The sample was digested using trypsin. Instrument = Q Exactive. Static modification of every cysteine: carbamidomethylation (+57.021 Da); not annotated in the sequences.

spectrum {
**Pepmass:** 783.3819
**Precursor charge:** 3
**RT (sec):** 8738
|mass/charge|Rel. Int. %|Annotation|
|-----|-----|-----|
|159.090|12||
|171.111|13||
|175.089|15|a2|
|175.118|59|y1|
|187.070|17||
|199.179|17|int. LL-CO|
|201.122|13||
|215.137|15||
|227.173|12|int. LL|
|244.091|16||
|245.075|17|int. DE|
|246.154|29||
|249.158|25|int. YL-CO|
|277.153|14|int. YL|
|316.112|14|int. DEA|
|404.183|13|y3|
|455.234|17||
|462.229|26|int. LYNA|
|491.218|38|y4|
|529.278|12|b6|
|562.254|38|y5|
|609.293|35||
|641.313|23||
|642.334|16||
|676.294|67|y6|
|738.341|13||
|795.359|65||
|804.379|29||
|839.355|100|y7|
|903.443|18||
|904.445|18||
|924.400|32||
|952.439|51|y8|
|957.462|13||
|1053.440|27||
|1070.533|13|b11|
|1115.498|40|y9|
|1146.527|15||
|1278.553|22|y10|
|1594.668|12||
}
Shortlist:
1. AMGGVLLIDEAYYLYNASNDR, 0.99
PTMs: none; Monoisotopic mass: 2347.1154 Da; Error: +3.6 ppm; Cleavages seen: 10 of 20; Neutral mass: 2347.124 Da